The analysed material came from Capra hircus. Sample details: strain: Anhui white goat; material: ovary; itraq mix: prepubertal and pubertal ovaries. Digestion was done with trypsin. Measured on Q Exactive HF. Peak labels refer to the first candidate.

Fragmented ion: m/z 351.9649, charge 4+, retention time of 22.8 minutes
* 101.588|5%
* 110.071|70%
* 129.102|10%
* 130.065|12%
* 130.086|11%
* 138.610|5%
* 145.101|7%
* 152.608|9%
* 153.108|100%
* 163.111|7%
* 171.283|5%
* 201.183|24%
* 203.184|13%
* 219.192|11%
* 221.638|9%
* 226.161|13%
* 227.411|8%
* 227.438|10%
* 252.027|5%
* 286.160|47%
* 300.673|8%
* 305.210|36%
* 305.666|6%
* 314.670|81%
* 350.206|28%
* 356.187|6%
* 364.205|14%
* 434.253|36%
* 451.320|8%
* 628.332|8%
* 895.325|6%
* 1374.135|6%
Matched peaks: 451.32 [y1 +K(+304.21)], 226.16 [y1^2+], 434.25 [b1 +(+304.21)-E], 286.16 [b2^2+ +H], 628.33 [b3 +G], 314.67 [b3^2+], 364.21 [b4^2+ +V], 305.67 [b3-H2O^2+], 110.07 [imm H], 305.21 [intact tag]
ID: (+304.21)-EHGVLGGK(+304.21)
Conf.: probable, 95%
Elemental formula: C48[13C]14H105N17[15N]2O17 | Calculated monoisotopic mass: 1403.8346 Da | Precursor error: -2.9 ppm | Share of listed intensity explained: 51% | Backbone bonds with an ion: 5 of 7 | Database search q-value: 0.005 | Residues the ladder does not order: L5-G7